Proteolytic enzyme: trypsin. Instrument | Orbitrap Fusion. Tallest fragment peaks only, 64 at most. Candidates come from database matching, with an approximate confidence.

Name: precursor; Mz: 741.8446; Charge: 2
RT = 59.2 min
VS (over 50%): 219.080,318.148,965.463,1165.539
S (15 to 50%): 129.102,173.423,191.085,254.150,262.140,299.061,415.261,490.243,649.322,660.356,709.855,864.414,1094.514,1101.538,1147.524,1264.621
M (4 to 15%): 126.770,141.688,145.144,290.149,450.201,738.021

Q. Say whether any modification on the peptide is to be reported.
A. Yes, the peptide carries oxidation on M1 and oxidation on M8.

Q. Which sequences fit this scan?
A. M[+15.9949]AVAETGM[+15.9949]GIVEDK
Assignment confidence: 99%
Alternatives: none in contention

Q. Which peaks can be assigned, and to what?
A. y_2 at 262.140 | y_6 at 660.356 | y_8 at 864.414 | y_9 at 965.463 | y_10 at 1094.514 | y_11 at 1165.539 | b_2 at 219.080 | b_3 at 318.148 | y_1-H2O at 129.102 | y_11-CH4SO at 1101.538 | y_11-H2O at 1147.524 | b_3-CH4SO at 254.150 | a_2 at 191.085